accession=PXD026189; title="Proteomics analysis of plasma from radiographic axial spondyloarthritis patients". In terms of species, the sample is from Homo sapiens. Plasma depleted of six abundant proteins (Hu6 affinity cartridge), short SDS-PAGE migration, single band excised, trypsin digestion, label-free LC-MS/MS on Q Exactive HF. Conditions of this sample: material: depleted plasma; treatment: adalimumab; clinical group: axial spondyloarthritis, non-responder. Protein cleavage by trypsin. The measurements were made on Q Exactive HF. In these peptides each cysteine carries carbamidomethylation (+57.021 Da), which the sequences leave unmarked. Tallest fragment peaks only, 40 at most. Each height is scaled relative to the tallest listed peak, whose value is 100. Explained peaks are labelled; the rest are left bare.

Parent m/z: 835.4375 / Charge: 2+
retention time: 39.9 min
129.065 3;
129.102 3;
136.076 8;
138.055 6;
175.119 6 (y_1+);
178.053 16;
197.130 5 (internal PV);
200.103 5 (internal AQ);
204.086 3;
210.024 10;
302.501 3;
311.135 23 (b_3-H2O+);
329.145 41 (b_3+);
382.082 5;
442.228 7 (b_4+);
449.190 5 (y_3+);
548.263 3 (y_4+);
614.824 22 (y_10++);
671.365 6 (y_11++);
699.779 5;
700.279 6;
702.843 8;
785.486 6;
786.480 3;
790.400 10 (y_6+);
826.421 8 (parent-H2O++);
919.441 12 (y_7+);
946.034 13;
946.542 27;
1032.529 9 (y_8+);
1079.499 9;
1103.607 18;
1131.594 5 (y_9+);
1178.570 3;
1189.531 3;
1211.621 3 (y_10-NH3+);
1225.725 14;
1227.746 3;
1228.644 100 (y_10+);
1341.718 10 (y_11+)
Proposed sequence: EAQLPVIENKVCNR (prob. 0.99)
Mods: only the fixed ones | Precursor error: -0.8 ppm | Protein: Plasminogen (PLG, P00747) | Residues: 718-731 | Residues whose order the peaks leave open: E1-Q3, N9-K10, C12-N13